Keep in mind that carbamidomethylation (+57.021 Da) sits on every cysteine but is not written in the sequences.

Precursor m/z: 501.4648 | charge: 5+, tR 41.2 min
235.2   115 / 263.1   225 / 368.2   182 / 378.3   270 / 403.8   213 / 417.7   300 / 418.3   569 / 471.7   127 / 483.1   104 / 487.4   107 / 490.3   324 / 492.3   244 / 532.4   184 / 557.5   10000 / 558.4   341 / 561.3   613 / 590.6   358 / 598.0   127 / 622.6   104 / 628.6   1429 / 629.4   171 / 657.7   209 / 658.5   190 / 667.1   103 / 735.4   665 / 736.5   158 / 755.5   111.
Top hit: VYVGAMNVPVEFHKPHVAAFYK, 90%
Mods: none; Chemical formula: C120H175N29O28S; Calculated monoisotopic mass: 2502.2882 Da; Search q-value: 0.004; Protein: Large ribosomal subunit protein uL3m (Tb03.5L5.850, Q580R4); Residues: 185-206; Measured neutral mass: 2502.288 Da; Residues whose order the peaks leave open: V1-Y2, V3-A5, P9-V10, E11-P15, H16-K22
Assignments:
- b2, 263.1
- y7++, 418.3
- b5, 490.3
- y12+++, 492.3
- y14+++, 557.5
- y16+++, 628.6
- b7, 735.4
- b7 isotope, 736.5

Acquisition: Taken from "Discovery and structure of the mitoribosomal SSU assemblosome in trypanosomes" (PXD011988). Origin (species): Trypanosoma brucei brucei TREU927. Affinity-purified small subunit assembly intermediate of the Trypanosoma brucei mitochondrial ribosome was analysed by LC-MS/MS to inventory mitoribosomal proteins and maturation factors. The inventory supported a cryo-EM structure. No comparison groups are designed. Enzymatic digestion was performed using trypsin. Spectra were acquired on LTQ Orbitrap Elite. MS2 resolution: low (0.5 m/z tolerance).